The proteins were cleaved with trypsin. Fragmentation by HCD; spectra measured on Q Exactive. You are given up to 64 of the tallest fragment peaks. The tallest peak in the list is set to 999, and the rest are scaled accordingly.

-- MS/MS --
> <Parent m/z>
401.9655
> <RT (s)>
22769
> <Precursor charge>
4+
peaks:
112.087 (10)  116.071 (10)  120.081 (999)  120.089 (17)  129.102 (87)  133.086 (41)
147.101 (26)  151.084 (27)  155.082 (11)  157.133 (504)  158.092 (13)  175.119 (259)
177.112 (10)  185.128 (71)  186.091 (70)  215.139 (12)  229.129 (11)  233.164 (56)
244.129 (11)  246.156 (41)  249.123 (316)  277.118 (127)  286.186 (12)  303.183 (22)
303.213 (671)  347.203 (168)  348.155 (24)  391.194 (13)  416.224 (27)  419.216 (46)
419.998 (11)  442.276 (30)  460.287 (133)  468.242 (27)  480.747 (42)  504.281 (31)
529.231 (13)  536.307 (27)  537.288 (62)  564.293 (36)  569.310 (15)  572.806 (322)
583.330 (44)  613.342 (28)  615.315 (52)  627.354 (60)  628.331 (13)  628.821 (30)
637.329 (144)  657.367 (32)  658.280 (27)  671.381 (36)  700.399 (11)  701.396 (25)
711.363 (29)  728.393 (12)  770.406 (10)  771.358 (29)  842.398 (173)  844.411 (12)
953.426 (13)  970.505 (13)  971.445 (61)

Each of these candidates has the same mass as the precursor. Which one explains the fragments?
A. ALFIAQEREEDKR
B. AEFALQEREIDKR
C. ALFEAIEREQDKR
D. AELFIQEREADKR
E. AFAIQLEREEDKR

Best fit: C
b and y ions that find a matching peak: 4 for A, 4 for B, 8 for C, 3 for D and 2 for E.

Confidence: very strong, 99%
Assigned peaks:
112.087,immonium R-NH3
120.081,immonium F
157.133,a2
158.092,y1-NH3
175.119,y1
185.128,b2
244.129,int. DK
249.123,int. FE-CO
277.118,int. FE
286.186,y2-NH3
303.213,y2
348.155,int. FEA
416.224,y6^2
480.747,y7^2
537.288,y8^2
564.293,y9-NH3^2
572.806,y9^2
627.354,b6-H2O
637.329,y10^2